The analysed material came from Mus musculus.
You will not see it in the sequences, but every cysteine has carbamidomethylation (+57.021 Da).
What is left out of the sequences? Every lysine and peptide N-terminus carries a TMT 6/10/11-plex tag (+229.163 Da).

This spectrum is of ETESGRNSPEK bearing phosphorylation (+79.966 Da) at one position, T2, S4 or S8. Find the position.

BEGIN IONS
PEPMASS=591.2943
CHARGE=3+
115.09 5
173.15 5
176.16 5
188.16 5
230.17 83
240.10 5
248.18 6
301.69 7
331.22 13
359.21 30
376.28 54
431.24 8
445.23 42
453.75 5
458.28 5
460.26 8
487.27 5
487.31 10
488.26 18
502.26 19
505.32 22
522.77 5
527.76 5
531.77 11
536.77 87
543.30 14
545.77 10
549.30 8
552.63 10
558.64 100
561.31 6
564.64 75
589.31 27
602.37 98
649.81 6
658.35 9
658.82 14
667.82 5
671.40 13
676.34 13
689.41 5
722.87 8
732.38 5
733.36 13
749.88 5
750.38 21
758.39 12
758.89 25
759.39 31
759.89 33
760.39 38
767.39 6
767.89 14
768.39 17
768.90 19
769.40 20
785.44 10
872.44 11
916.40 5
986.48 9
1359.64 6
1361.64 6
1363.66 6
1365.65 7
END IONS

Result: site S8, ETESGRNS(ph)PEK. Fits S8, not S4: b(6)(2+) at 445.23, b(7)(2+) at 502.26 and b(5) at 733.36. S8, not T2, is consistent with b(6)(2+) at 445.23, b(7)(2+) at 502.26 and b(3) at 589.31.

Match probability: 99%
Fragment assignments: 230.17 (intact tag); 301.69 (y(3)(2+)); 331.22 (a(1)); 359.21 (b(1)); 376.28 (y(1)); 445.23 (b(6)(2+)); 460.26 (b(2)); 487.31 (y(2)-H2O); 502.26 (b(7)(2+)); 505.32 (y(2)); 536.77 (b(8)-H3PO4(2+)); 543.30 (y(8)-H3PO4(2+)); 558.64 (precursor-H3PO4(3+)); 561.31 (a(3)); 589.31 (b(3)); 602.37 (y(3)); 649.81 (b(10)-H3PO4(2+)); 671.40 (y(4)-H3PO4); 676.34 (b(4)); 733.36 (b(5)); 785.44 (y(5)-H3PO4); 872.44 (b(6)-NH3); 986.48 (b(7)-NH3)